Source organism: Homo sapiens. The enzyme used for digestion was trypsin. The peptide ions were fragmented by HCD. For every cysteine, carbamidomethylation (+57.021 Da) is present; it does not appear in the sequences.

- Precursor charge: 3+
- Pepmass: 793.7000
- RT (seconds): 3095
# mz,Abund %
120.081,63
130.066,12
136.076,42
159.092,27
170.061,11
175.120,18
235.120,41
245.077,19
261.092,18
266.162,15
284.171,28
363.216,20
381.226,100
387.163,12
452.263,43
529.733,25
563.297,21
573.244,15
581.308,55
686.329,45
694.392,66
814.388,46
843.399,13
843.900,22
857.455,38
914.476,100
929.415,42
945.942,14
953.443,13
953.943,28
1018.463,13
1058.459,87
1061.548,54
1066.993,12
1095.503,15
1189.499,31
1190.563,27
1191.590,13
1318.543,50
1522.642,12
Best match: N[Deamidated]DRWIQDEMEFGYIEAPHK (very strong, 99%)
Modifications: deamidation on N1
Elemental formula: C106H151N27O34S
Calculated mass: 2378.0637 Da
Explained intensity: 84%
Protein's organism: Homo sapiens
Order not shown by the fragments: N1-R3, H18-K19
Fragment assignments: {"y2": 284.171, "y3": 381.226, "y4": 452.263, "y5": 581.308, "y6": 694.392, "y7": 857.455, "y8": 914.476, "y9": 1061.548, "b3": 387.163, "b4": 573.244, "b5": 686.329, "b6": 814.388, "b7": 929.415, "b8": 1058.459, "b8 2+": 529.733, "b9": 1189.499, "b10": 1318.543, "b12": 1522.642, "y2-H2O": 266.162, "y3-H2O": 363.216, "y5-H2O": 563.297, "PH internal": 235.120, "DE internal": 245.077, "EM internal": 261.092, "immonium F": 120.081, "immonium Y": 136.076, "immonium W": 159.092}